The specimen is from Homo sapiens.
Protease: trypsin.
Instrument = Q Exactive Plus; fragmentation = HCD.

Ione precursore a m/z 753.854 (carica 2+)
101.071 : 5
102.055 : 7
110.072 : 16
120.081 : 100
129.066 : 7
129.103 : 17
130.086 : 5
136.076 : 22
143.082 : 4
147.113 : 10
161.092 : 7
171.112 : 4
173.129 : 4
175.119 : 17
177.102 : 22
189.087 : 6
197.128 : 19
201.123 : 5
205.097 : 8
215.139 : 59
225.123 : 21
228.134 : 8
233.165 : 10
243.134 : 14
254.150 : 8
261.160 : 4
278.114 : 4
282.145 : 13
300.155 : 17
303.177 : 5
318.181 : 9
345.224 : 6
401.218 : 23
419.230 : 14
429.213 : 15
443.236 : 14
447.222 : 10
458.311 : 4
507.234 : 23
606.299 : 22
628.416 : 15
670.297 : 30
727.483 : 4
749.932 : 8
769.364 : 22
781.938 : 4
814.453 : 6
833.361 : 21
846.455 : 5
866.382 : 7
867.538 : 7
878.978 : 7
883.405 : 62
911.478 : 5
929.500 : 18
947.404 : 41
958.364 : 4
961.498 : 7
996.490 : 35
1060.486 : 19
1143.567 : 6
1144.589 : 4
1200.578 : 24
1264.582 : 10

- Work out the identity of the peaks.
  y1 175.12; y2 303.18; y4 507.23; y5 670.30; y6 833.36; y7 947.40; y8 1060.49; y10 1264.58; b2 243.13; b3 300.16; b4 447.22; y4-CH4SO 443.24; y5-CH4SO 606.30; y6-CH4SO 769.36; y7-CH4SO 883.41; y8-CH4SO 996.49; y10-CH4SO 1200.58; b2-H2O 225.12; b3-H2O 282.15; b4-H2O 429.21; a1 102.06; a2 215.14; a4 419.23; internal-IG 171.11; internal-GF-CO 177.10; internal-GF 205.10; internal-IN 228.13; internal-FI-CO 233.17; internal-FI 261.16; internal-NY 278.11; internal-IGF 318.18; Q immonium 101.07; F immonium 120.08; Y immonium 136.08

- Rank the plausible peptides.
  EIGFINYYGM(+15.99)QR - 99%